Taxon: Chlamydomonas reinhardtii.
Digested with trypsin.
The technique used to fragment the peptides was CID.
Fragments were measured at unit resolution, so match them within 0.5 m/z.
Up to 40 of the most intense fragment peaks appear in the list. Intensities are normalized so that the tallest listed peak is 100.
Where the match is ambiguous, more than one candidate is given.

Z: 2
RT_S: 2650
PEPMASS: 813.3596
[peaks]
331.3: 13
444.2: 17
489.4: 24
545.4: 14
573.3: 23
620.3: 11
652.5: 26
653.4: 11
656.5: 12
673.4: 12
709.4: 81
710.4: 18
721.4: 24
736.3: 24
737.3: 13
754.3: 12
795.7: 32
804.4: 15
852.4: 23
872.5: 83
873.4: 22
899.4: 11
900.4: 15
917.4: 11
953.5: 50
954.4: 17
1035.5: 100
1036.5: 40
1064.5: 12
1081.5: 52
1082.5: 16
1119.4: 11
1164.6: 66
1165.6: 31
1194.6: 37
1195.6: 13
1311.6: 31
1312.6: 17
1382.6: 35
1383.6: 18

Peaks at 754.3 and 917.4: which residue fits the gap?
Difference 163.1, in line with tyrosine (Y) (residue mass 163.1).

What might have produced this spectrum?
  ENAFEYYGYSASPK: almost certain, 99%

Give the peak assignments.
331.3 -> y3; 444.2 -> b4-18; 489.4 -> y5; 573.3 -> b5-18; 652.5 -> y6; 653.4 -> y6 isotope; 656.5 -> y11^2; 709.4 -> y7; 710.4 -> y7 isotope; 736.3 -> b6-18; 754.3 -> b6; 804.4 -> precursor-18^2; 872.5 -> y8; 873.4 -> y8 isotope; 899.4 -> b7-18; 900.4 -> b7-17; 917.4 -> b7; 1035.5 -> y9; 1036.5 -> y9 isotope; 1119.4 -> b9-18; 1164.6 -> y10; 1165.6 -> y10 isotope; 1311.6 -> y11; 1312.6 -> y11 isotope; 1382.6 -> y12; 1383.6 -> y12 isotope

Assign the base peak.
The ion observed at m/z 1035.5 is y9. It represents the last 9 residues (YYGYSASPK), charge 1+.

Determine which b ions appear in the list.
b6 and b7.

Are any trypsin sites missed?
Count: 0.

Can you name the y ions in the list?
y3, y5, y6, y7, y8, y9, y10, y11 and y12.